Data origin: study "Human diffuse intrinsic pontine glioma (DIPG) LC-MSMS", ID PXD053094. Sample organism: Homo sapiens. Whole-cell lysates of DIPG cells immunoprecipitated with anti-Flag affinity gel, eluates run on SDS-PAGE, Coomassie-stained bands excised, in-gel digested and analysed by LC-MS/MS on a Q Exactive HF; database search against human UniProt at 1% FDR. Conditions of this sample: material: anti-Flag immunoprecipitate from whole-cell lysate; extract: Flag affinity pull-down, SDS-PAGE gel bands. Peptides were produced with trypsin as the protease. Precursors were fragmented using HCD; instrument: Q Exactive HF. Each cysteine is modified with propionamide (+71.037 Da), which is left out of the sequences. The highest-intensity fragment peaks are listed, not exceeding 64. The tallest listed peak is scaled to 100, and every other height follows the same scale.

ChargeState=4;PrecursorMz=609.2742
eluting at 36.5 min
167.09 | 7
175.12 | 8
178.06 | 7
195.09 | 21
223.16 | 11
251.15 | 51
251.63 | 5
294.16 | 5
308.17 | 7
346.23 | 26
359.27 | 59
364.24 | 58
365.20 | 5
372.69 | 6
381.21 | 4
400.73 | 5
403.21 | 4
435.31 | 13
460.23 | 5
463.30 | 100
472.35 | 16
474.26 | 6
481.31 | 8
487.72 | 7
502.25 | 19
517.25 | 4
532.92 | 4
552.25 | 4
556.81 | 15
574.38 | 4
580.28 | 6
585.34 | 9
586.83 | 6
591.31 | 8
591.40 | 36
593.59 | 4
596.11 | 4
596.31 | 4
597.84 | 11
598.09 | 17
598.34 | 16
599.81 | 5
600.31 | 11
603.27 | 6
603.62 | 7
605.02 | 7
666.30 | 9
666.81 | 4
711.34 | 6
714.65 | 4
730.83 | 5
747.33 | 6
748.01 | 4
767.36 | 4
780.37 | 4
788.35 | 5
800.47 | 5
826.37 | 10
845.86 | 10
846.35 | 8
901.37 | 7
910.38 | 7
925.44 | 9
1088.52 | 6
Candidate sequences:
  GHVAHLEDDEGDDDESKHSTLK: 99%
Calculated monoisotopic mass: 2433.0680 Da; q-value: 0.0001; Precursor neutral mass: 2433.068 Da; Residues the ladder does not order: G1-H2, G11-D12, D13-E15, S16-K17, H18-K22
Annotated peaks:
167.09  a2
195.09  b2
251.63  b5++
294.16  b3
308.17  b6++
365.20  b4
372.69  b7++
400.73  y7++
474.26  a5
487.72  b9++
502.25  b5
552.25  b10++
580.28  y10++
585.34  y5
605.02  parent-NH3++++
666.30  y12++
730.83  y13++
747.33  y20+++
788.35  y14++
800.47  y7
845.86  y15++
901.37  y16-H2O++
910.38  y16++